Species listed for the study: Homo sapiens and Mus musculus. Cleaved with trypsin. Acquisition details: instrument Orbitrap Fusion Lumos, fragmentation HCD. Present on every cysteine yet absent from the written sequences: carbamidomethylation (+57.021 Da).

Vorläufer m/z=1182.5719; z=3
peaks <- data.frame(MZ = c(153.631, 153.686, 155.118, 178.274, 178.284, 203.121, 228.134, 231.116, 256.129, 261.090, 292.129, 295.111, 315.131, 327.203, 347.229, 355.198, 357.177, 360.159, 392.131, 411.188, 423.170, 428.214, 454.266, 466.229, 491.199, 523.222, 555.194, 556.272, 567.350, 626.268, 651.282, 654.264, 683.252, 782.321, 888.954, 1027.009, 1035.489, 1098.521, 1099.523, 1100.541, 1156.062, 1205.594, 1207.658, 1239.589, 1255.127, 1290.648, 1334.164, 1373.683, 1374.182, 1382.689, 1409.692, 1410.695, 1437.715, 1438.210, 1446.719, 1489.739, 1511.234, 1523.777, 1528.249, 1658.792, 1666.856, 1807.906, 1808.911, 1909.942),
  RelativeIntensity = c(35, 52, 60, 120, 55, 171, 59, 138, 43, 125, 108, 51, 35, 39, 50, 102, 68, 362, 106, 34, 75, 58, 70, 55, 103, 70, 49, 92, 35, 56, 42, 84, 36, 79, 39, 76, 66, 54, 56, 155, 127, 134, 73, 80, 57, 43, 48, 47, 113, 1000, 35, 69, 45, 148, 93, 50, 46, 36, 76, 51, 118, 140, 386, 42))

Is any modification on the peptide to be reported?
None.

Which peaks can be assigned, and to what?
347.229: y3 +TVK | 1207.658: y10 | 1666.856: y15 | 1909.942: y18 +GAD | 1035.489: y19^2 +C | 1099.523: y20^2 +Q | 1156.062: y21^2 +L | 1205.594: y22^2 +V | 1255.127: y23^2 +V | 1290.648: y24^2 +A | 1334.164: y25^2 +S | 1382.689: y26^2 +P | 1446.719: y27^2 +Q | 1528.249: y28^2 +Y | 231.116: b2 +VM | 360.159: b3 +E | 491.199: b4 +M | 654.264: b5 +Y | 782.321: b6 +Q | 1373.683: y26-H2O^2 | 1374.182: y26-NH3^2 | 1437.715: y27-H2O^2 | 1438.210: y27-NH3^2 | 203.121: a2 | 626.268: a5 | 228.134: int NL | 256.129: int PSA | 261.090: int ME | 292.129: int YQ | 295.111: int MY | 355.198: int PSAV | 392.131: int MEM | 423.170: int MYQ | 454.266: int PSAVV | 555.194: int MEMY | 567.350: int PSAVVL

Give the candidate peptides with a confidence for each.
VMEMYQPSAVVLQCGADSLSGDRLGCFNLTVK, near certain, 99%